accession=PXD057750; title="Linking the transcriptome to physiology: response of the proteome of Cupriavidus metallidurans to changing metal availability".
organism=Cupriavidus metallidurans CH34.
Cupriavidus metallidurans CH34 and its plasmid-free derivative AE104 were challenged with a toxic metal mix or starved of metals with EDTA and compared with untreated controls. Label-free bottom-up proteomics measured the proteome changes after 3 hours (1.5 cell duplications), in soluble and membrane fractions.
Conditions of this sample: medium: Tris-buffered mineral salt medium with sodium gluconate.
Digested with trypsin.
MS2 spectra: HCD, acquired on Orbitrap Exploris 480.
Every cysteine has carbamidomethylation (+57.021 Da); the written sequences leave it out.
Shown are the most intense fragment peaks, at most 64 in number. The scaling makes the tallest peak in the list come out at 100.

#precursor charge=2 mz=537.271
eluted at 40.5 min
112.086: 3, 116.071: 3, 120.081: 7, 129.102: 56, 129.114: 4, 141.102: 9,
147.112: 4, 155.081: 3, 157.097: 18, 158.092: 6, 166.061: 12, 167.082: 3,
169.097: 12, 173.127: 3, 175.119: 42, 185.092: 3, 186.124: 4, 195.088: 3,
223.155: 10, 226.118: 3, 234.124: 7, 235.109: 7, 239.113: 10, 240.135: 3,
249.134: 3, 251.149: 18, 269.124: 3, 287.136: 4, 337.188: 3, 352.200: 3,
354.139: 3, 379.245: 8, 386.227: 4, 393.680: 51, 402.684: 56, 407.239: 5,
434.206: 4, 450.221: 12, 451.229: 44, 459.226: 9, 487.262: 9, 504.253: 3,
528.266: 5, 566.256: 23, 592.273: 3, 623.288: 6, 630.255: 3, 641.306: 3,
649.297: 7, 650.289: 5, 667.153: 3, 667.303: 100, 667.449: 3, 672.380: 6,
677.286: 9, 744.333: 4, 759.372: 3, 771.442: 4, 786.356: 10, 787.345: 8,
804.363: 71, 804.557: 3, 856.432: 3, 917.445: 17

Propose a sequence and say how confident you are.
GVIHTDFER
Chance of being right: 99%

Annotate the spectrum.
175.119 [y1 +R] | 451.229 [y3 +FE] | 566.256 [y4 +D] | 667.303 [y5 +T] | 804.363 [y6 +H] | 402.684 [y6++] | 917.445 [y7 +I] | 459.226 [y7++] | 157.097 [b2 +GV] | 407.239 [b4 +IH] | 158.092 [y1-NH3] | 287.136 [y2-NH3] | 434.206 [y3-NH3] | 649.297 [y5-H2O] | 786.356 [y6-H2O] | 393.680 [y6-H2O++] | 129.102 [a2] | 379.245 [a4] | 528.266 [p-H2O++] | 223.155 [int. IH-CO] | 239.113 [int. HT] | 251.149 [int. IH] | 352.200 [int. IHT] | 354.139 [int. HTD] | 112.086 [imm(R-NH3)] | 120.081 [imm(F)] | 129.114 [imm(R)]